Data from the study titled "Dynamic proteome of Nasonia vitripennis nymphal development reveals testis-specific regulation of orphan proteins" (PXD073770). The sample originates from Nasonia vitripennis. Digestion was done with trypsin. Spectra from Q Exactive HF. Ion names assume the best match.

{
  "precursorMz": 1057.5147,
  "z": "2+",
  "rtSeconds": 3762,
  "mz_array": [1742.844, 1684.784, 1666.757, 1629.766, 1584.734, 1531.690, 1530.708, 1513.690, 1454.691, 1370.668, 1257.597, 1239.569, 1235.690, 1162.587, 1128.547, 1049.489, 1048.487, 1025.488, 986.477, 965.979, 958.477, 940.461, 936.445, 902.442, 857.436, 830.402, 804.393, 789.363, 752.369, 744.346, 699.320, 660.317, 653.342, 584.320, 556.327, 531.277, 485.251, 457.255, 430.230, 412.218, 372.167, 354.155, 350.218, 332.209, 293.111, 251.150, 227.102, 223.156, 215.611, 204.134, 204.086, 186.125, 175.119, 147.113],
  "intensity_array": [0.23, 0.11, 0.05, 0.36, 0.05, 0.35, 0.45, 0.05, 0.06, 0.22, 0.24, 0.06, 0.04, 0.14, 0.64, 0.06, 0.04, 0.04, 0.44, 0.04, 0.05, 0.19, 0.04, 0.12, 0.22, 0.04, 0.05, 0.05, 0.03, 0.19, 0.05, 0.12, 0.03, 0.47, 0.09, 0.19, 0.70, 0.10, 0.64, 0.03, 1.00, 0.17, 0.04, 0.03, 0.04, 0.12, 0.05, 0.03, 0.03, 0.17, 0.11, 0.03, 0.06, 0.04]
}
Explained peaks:
147.113	y1+ +K
204.134	y2+ +G
430.230	y4+ +PE
531.277	y5+ +T
660.317	y6+ +E
789.363	y7+ +E
902.442	y8+ +L
1128.547	y10+ +PE
1257.597	y11+ +E
1370.668	y12+ +L
1530.708	y13+ +C[Carbamidomethyl]
1629.766	y14+ +V
1742.844	y15+ +L
940.461	y16++ +H
372.167	b3+ +AYH
485.251	b4+ +L
584.320	b5+ +V
744.346	b6+ +C[Carbamidomethyl]
857.436	b7+ +L
986.477	b8+ +E
1454.691	b12+
1684.784	b14+ +ET
186.125	y2-H2O+
412.218	y4-H2O+
1239.569	y11-H2O+
1513.690	y13-NH3+
354.155	b3-H2O+
457.255	a4+
556.327	a5+
958.477	a8+
223.156	int. HL-CO
227.102	int. EP
251.150	int. HL
350.218	int. HLV
699.320	int. PELEET
Candidates: {"AYHLVC[Carbamidomethyl]LEPELEETPEGK": "secure"}
Modified residues: carbamidomethylation on C6; Elemental formula: C93H144N22O32S; Precursor mass error: +5.2 ppm; Bond coverage: 14 of 17; Observed mass: 2113.015 Da